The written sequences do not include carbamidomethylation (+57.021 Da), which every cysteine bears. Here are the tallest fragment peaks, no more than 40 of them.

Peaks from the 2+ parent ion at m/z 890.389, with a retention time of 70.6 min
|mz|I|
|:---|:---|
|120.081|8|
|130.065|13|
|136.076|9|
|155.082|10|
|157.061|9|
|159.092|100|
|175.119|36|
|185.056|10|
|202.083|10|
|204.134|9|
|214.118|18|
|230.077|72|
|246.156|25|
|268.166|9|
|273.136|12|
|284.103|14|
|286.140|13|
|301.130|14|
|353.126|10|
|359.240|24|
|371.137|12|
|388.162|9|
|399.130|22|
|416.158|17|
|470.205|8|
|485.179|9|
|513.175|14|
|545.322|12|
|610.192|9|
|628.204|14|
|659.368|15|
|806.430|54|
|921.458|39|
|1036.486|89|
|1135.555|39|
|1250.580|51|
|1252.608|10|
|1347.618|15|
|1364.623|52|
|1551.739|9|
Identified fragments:
ion	m/z
y1 +R	175.119
y2 +A	246.156
y3 +L	359.240
y4 +W	545.322
y5 +N	659.368
y6 +F	806.430
y7 +D	921.458
y8 +D	1036.486
y9 +V	1135.555
y10 +D	1250.580
y11 +N	1364.623
b2 +NN[Deamidated]	230.077
b3 +W	416.158
b3-NH3	399.130
b4-NH3	513.175
b5-NH3	628.204
a2	202.083
a3	388.162
internal WN-CO	273.136
internal WN	301.130
imm F	120.081
imm W	159.092
Likeliest peptide: NN[Deamidated]WNDVDDFNWLAR (75%); alternatively N[Deamidated]NWNDVDDFNWLAR (25%)
Taxon: Homo sapiens
Neutral mass: 1778.763 Da

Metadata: The sample was prepared from Homo sapiens. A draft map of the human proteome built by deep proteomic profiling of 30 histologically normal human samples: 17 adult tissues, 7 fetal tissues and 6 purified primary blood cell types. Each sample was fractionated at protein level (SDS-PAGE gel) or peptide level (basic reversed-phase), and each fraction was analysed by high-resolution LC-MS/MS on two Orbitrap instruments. The sample: clinical group: histologically normal; time: adult; material: monocytes; extract: basic reversed-phase peptide fractionation; method: basic reversed-phase fractionation, LTQ Orbitrap Elite; fraction: 11. The digestion used trypsin. The method of fragmentation was HCD.